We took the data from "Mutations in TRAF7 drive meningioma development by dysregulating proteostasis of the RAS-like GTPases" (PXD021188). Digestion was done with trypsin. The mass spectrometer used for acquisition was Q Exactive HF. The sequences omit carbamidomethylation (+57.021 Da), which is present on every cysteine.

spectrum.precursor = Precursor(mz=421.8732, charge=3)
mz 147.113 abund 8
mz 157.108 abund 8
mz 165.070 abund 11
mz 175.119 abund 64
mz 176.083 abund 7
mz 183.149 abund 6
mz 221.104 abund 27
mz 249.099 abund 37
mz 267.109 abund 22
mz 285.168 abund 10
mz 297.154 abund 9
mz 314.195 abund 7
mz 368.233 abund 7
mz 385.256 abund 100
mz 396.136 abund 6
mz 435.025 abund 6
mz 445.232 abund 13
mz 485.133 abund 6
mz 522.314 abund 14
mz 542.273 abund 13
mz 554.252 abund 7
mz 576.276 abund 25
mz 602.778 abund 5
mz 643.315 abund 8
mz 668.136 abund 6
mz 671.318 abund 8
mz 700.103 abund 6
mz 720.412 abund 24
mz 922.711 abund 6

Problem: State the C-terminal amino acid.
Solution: Arginine [R].

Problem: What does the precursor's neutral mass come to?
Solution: First m/z − 1.00728, then × 3: 1262.598 Da.

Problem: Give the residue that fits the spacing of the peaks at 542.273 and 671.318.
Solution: A gap of 129.045 fits glutamate (E), residue mass 129.043.

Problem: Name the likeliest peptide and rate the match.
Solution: RQQEEMMRR, 99%

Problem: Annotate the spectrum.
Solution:
y1 175.119
y4-NH3 576.276
y3-NH3 445.232
b4 542.273
b2 285.168
y4++ 297.154
a5 643.315
b5 671.318
y1-H2O 157.108
y2-NH3 314.195
y8++ 554.252

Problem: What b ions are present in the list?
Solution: b2, b4 and b5.

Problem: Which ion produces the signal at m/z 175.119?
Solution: For m/z 175.119, the assignment is y1: the last residue (R), charge 1+.

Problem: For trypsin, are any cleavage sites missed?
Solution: 2, located after R1 and R8.

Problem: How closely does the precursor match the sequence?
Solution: Error in ppm: +0.4 (calculated m/z 421.8730).